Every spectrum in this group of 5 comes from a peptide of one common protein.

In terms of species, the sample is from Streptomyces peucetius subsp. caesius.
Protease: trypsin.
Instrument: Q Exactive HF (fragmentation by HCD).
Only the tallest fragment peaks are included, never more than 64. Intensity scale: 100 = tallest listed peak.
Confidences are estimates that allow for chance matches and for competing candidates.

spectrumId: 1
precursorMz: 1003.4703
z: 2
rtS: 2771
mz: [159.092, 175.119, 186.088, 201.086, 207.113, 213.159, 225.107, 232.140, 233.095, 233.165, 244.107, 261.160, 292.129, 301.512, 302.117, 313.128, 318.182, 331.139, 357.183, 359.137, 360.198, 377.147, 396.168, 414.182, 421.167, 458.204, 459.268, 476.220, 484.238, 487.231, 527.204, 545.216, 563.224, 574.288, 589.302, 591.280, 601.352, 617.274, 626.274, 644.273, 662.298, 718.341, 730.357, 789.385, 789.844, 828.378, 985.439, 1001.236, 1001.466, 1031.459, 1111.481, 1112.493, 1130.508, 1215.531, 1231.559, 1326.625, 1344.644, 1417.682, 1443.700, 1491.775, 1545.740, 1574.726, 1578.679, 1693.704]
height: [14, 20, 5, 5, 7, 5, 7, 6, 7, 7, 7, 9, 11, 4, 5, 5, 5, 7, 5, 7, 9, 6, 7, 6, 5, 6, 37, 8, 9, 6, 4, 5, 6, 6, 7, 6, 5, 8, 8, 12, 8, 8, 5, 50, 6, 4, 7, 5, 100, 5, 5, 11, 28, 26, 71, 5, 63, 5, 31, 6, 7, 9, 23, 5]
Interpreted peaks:
mz,ion
175.119,y1 +R
232.140,y2 +G
360.198,y4 +GA
459.268,y5 +V
574.288,y6 +D
718.341,y8 +GS
789.385,y9 +A
1001.466,y11 +PD
1130.508,y12 +E
1231.559,y13 +T
1344.644,y14 +L
1443.700,y15 +V
1574.726,y16 +M
244.107,b2 +WG
331.139,b3 +S
563.224,b5 +TM
662.298,b6 +V
1112.493,y12-H2O
1326.625,y14-H2O
313.128,b3-H2O
414.182,b4-H2O
545.216,b5-H2O
186.088,internal GAG
213.159,internal VL
233.095,internal TM
377.147,internal GSTM
159.092,imm W
Interpretation: WGSTMVLTEPDAGSDVGAGR
Confidence in the match: firm, 99%
Lower-ranked matches: none close
Apparently also in the isolation window: AYGAEVVVC(+57.02)PTAVDPEHPDSYYNVSDR (3+, m/z 1004.13): b3 292.129, b6 591.280, y10 1215.531, y13 1578.679, y14 1693.704

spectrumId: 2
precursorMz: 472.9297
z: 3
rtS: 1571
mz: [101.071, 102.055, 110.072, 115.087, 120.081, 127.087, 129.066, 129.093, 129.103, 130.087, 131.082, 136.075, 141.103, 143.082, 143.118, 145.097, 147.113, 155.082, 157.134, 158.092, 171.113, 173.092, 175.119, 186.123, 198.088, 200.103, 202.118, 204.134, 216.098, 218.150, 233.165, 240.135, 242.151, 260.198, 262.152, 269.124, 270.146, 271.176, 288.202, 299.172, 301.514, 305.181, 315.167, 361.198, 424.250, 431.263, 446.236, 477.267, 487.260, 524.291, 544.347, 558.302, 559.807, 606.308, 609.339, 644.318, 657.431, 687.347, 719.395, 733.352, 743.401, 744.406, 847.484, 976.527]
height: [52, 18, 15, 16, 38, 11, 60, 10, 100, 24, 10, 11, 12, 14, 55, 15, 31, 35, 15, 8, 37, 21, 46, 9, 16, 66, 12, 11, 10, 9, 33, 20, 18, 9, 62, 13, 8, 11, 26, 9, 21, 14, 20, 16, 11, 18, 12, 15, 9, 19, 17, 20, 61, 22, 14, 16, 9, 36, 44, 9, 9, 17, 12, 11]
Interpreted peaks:
mz,ion
147.113,y1 +K
218.150,y2 +A
305.181,y3 +S
477.267,y5 +TA
606.308,y6 +E
719.395,y7 +L
847.484,y8 +K
424.250,y8^2+
976.527,y9 +E
524.291,y10^2+ +A
559.807,y11^2+ +A
609.339,y12^2+ +V
129.066,b2 +GA
200.103,b3 +A
299.172,b4 +V
129.103,y1-H2O
130.087,y1-NH3
101.071,a2
271.176,a4
242.151,internal AAV
102.055,imm E
Interpretation: GAAVAAEKLETASAK
Confidence in the match: firm, 99%
Lower-ranked matches: none close

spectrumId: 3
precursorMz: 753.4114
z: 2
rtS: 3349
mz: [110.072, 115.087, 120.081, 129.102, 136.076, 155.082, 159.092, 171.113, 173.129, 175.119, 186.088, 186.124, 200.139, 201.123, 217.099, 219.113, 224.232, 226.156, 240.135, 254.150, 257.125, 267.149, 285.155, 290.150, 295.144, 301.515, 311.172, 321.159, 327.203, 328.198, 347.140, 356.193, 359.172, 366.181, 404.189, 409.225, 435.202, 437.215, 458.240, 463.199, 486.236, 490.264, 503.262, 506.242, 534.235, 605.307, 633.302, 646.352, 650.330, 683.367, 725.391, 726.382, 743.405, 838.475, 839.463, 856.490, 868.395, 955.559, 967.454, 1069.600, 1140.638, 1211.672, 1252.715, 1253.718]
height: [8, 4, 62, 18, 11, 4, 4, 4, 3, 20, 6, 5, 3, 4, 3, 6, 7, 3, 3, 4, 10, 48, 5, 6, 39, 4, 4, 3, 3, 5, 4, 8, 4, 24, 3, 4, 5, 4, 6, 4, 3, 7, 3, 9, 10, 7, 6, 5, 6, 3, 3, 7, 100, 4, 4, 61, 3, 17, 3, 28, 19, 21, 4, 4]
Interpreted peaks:
mz,ion
175.119,y1 +R
490.264,y4 +SVE
646.352,y6 +GV
743.405,y7 +P
856.490,y8 +L
955.559,y9 +V
1069.600,y10 +N
1140.638,y11 +A
1211.672,y12 +A
295.144,b2 +FF
366.181,b3 +A
437.215,b4 +A
650.330,b6 +NV
725.391,y7-H2O
726.382,y7-NH3
838.475,y8-H2O
839.463,y8-NH3
534.235,b5-NH3
633.302,b6-NH3
267.149,a2
409.225,a4
155.082,internal PG
186.088,internal AN
219.113,internal FA
254.150,internal PGV
257.125,internal AAN
285.155,internal ANV
290.150,internal FAA
327.203,internal NVL
356.193,internal AANV
120.081,imm F
Interpretation: FFAANVLPGVSVER
Confidence in the match: firm, 99%
Lower-ranked matches: none close

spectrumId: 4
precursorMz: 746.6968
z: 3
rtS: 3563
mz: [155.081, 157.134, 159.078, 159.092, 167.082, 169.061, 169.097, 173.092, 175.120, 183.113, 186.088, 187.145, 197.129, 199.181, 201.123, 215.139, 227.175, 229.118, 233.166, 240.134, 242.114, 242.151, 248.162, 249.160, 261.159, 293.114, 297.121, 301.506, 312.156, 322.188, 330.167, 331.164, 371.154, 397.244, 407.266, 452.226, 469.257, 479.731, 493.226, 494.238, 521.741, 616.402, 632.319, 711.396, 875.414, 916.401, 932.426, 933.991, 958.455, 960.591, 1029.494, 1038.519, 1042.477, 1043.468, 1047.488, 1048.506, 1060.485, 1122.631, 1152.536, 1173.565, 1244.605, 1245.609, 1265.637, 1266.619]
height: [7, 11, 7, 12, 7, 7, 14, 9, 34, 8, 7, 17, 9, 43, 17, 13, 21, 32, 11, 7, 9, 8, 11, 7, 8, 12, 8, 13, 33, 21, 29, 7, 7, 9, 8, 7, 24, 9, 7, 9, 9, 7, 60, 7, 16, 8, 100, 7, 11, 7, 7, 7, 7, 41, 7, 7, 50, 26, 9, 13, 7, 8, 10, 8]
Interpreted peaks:
mz,ion
175.120,y1 +R
322.188,y2 +F
469.257,y3 +F
632.319,y4 +Y
932.426,y7 +GQD
1060.485,y8 +Q
1173.565,y9 +I
1244.605,y10 +A
229.118,b2 +ID
330.167,b3 +T
452.226,y3-NH3
1042.477,y8-H2O
1043.468,y8-NH3
521.741,y8-H2O^2+
312.156,b3-H2O
201.123,a2
155.081,internal TA-H2O
159.078,internal GT
173.092,internal TA
186.088,internal QG
187.145,internal TL-CO
197.129,internal TL-H2O
215.139,internal TL
242.151,internal IQ
293.114,internal YE
331.164,internal GTTA
493.226,internal DTLY
1245.609,y10 isotope
Interpretation: IDTLYEGTTAIQGQDYFFR
Confidence in the match: firm, 99%
Lower-ranked matches: none close

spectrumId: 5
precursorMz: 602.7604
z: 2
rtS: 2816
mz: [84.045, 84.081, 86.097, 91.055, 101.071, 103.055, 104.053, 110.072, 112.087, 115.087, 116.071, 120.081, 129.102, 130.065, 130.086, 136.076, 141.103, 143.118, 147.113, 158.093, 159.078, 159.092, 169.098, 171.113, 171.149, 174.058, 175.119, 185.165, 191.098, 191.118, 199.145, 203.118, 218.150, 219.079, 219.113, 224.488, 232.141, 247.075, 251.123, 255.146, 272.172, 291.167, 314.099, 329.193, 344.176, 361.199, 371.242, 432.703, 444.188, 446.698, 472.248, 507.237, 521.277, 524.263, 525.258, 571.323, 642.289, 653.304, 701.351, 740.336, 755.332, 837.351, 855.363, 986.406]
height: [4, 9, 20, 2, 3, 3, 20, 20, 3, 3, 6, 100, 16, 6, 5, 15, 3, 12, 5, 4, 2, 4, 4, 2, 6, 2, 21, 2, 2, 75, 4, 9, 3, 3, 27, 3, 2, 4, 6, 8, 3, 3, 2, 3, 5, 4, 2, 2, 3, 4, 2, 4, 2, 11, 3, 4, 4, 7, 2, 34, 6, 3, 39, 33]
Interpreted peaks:
mz,ion
175.119,y1 +R
361.199,y2 +W
524.263,y3 +Y
653.304,y4 +E
740.336,y5 +S
855.363,y6 +D
986.406,y7 +M
219.113,b2 +AF
158.093,y1-NH3
344.176,y2-NH3
507.237,y3-NH3
837.351,y6-H2O
191.118,a2
219.079,internal MD-CO
247.075,internal MD
84.045,imm E-H2O
104.053,imm M
112.087,imm R-NH3
120.081,imm F
136.076,imm Y
159.092,imm W
Interpretation: AFMDSEYWR
Confidence in the match: firm, 99%
Lower-ranked matches: none close
Apparently also in the isolation window: DGRDPVDHYLDVMSGK (3+, m/z 601.95): y1 147.113, y3 291.167, b4 444.188, y5 521.277, b7 755.332

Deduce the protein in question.
Acyl-CoA dehydrogenase (OGH68_19045, A0ABY6I8U2).

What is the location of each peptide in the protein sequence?
AFMDSEYWR (86-94), WGSTMVLTEPDAGSDVGAGR (158-177), IDTLYEGTTAIQGQDYFFR (440-458), GAAVAAEKLETASAK (549-563), FFAANVLPGVSVER (577-590).

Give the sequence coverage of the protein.
13% coverage, from 77 of 608 residues.